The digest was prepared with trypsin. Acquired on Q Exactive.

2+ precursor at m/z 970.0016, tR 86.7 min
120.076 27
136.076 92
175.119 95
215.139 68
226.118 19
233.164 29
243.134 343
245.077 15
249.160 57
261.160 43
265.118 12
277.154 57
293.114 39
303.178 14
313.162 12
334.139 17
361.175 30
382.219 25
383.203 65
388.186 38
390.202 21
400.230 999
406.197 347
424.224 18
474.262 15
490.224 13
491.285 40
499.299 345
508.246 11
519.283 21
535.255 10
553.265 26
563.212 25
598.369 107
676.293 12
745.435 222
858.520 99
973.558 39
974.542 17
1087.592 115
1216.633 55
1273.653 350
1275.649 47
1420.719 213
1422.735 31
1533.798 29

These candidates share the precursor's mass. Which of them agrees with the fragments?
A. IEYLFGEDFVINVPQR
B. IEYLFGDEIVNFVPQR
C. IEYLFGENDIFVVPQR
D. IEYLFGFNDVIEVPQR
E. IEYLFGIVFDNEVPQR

Candidate C: IEYLFGENDIFVVPQR.

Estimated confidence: secure
Peak labels: 136.076 [Y immonium], 175.119 [y_1], 215.139 [a_2], 226.118 [int. PQ], 233.164 [int. LF-CO], 243.134 [b_2], 249.160 [int. YL-CO], 261.160 [int. LF], 265.118 [int. EY-CO], 277.154 [int. YL], 293.114 [int. EY], 303.178 [y_2], 334.139 [int. FGE], 382.219 [y_3-H2O], 383.203 [y_3-NH3], 388.186 [b_3-H2O], 400.230 [y_3], 406.197 [b_3], 424.224 [int. YLF], 491.285 [a_4], 499.299 [y_4], 519.283 [b_4], 553.265 [int. EYLF], 598.369 [y_5], 745.435 [y_6], 858.520 [y_7], 1087.592 [y_9], 1216.633 [y_10], 1273.653 [y_11], 1420.719 [y_12], 1533.798 [y_13]